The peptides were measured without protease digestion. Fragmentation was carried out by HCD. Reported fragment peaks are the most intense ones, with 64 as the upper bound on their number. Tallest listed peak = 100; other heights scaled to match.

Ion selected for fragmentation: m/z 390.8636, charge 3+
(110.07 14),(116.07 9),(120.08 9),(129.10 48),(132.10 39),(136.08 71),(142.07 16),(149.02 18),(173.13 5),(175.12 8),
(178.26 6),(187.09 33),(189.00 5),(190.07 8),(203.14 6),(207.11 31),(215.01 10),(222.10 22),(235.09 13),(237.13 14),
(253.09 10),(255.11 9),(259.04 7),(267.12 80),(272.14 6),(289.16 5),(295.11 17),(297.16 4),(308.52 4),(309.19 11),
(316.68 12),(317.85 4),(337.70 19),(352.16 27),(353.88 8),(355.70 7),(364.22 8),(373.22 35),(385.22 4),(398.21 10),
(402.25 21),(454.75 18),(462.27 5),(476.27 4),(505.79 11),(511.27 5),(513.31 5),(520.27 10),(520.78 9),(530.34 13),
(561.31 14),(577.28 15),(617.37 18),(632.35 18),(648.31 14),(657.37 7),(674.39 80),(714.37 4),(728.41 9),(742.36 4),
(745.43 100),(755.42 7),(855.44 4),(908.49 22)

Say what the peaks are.
- y1, 132.10
- y3, 402.25
- y4, 530.34
- y5, 617.37
- y5^2+, 309.19
- y6, 674.39
- y6^2+, 337.70
- y7, 745.43
- y7^2+, 373.22
- y8, 908.49
- y8^2+, 454.75
- y9^2+, 520.27
- y3-NH3, 385.22
- y4-NH3, 513.31
- y6-NH3, 657.37
- y7-NH3, 728.41
- y7-H2O^2+, 364.22
- a2, 235.09
- int MY-CO, 267.12
- int MY, 295.11
- immonium Y, 136.08

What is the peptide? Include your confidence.
#1 MMYAGSKNRL 99%

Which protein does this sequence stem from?
Glia maturation factor gamma (GMFG, O60234), residues 102 to 111.

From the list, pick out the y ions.
y1, y3, y4, y5, y6, y7, y8 and y9.

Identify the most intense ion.
The ion at m/z 745.43 is y7, corresponding to the last 7 residues (AGSKNRL), charge 1+.